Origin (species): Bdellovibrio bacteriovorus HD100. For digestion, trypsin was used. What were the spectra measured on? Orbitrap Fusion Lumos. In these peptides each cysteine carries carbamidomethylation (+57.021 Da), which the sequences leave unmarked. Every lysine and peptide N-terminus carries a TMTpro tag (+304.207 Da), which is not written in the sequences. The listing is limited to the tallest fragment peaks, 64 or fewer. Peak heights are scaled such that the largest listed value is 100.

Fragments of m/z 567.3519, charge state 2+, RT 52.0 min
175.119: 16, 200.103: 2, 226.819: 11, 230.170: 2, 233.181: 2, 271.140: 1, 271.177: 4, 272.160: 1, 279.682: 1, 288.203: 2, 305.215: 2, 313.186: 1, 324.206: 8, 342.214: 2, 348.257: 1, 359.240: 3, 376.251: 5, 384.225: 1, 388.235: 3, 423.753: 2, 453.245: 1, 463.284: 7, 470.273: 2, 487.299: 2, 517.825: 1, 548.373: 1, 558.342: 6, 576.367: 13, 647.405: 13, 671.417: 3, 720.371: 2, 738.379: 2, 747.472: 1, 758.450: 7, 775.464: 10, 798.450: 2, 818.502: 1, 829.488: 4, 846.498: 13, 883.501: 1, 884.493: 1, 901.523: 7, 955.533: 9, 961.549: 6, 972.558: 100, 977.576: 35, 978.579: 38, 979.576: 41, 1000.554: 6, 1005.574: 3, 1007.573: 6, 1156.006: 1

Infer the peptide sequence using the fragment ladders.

The precursor appears at m/z 567.3519 with charge 2+; its neutral mass is 1132.689 Da.

y ladder as read from the C-terminus, with water plus a proton (19.018) as the base:
y1 175.119: +156.101 = R
y2 288.203: +113.084 = L/I
y3 359.240: +71.037 = A
y4 487.299: +128.059 = Q
y6 671.417: +184.118 = a mass that would fit A + L/I
y7 758.450: +87.033 = S
The gap from the last y ion to the whole peptide (MH+) is 375.25, which corresponds to A with the terminal +304.21

With a proton (1.007) as the starting point, the b ladder from the N-terminus reads:
b1 376.251: +375.244 = A with the terminal +304.21
b2 463.284: +87.033 = S
b3 576.367: +113.083 = L/I
b4 647.405: +71.038 = A
b5 775.464: +128.059 = Q
b6 846.498: +71.034 = A
From the final b ion to the full peptide (MH+, water subtracted): 269.19 = a mass that would fit L/I + R

The matched peptide is ASIAQAIR, calculated mass 1132.689 Da. Note that the steps do not separate L from I.

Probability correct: 0.99
Peaks accounted for: 175.12 y1, 271.14 AQA internal, 271.18 y2-NH3, 272.16 SIA internal, 288.20 y2, 305.22 whole tag, 313.19 IAQ internal, 342.21 y3-NH3, 348.26 a1, 359.24 y3, 376.25 b1, 384.23 IAQA internal, 463.28 b2, 470.27 y4-NH3, 487.30 y4, 548.37 a3, 576.37 b3, 647.41 b4, 671.42 y6, 747.47 a5, 758.45 y7, 775.46 b5, 818.50 a6, 846.50 b6